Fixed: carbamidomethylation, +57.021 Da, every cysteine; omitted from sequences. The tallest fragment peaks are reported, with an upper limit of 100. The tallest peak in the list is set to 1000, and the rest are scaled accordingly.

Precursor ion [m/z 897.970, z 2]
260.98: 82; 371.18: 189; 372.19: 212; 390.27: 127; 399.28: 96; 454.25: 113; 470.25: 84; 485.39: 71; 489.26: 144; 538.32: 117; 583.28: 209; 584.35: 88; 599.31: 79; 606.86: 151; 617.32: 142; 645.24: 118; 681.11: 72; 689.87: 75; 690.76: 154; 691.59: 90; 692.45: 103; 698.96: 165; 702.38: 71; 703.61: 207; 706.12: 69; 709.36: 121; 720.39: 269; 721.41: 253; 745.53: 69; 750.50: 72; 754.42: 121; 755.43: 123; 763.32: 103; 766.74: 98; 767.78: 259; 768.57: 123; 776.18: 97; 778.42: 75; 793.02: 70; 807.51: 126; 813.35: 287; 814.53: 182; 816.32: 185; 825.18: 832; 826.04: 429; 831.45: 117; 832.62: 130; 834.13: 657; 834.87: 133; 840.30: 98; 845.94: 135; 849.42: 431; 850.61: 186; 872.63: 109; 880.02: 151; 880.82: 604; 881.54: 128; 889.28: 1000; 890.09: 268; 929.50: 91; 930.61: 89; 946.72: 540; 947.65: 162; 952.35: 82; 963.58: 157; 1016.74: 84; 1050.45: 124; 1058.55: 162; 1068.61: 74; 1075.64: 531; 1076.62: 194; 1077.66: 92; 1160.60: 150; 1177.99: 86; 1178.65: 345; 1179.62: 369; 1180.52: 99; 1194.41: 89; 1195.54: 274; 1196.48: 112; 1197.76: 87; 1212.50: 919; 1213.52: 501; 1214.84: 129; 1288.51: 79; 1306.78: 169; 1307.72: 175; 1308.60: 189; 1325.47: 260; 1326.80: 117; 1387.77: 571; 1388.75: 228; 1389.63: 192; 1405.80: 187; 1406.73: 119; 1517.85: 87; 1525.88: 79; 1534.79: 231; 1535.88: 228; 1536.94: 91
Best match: VAVEALHENSQKVENK
Estimated confidence: 99%
Formula: C76H127N23O27; Intensity explained: 58%; Bonds covered: 13 of 15; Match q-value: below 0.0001; From protein: Chaperonin GroEL (groEL, A6QIM7); Species: Staphylococcus aureus; Order taken from the database: V1-V3
What each peak is: 260.98 = y2 +NK, 390.27 = y3 +E, 489.26 = y4 +V, 617.32 = y5 +K, 745.53 = y6 +Q, 832.62 = y7 +S, 946.72 = y8 +N, 1075.64 = y9 +E, 538.32 = y9 2+, 1212.50 = y10 +H, 606.86 = y10 2+, 1325.47 = y11 +L, 698.96 = y12 2+ +A, 1525.88 = y13 +E, 763.32 = y13 2+, 399.28 = b4, 470.25 = b5 +A, 583.28 = b6 +L, 720.39 = b7 +H, 849.42 = b8 +E, 963.58 = b9 +N, 1050.45 = b10 +S, 1178.65 = b11 +Q, 1306.78 = b12 +K, 1405.80 = b13 +V, 1534.79 = b14 +E, 825.18 = b15 2+ +N, 372.19 = y3-H2O, 599.31 = y5-H2O, 1195.54 = y10-NH3, 1308.60 = y11-NH3, 689.87 = y12-H2O 2+, 702.38 = b7-H2O, 831.45 = b8-H2O, 1160.60 = b11-H2O, 1288.51 = b12-H2O, 1387.77 = b13-H2O, 371.18 = a4, 692.45 = a7, 889.28 = precursor-H2O 2+, 584.35 = b6 M+1, 850.61 = b8 M+1, 947.65 = y8 M+1, 1076.62 = y9 M+1, 1196.48 = y10-NH3 M+1, 1213.52 = y10 M+1, 1406.73 = b13 M+1, 1535.88 = b14 M+1

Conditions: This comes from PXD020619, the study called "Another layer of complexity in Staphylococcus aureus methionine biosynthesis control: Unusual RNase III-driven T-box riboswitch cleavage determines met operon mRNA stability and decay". The sample was prepared from Staphylococcus aureus subsp. aureus str. Newman. Enzyme used for proteolysis: trypsin. These are CID spectra. Fragment m/z values are accurate only to about 0.5.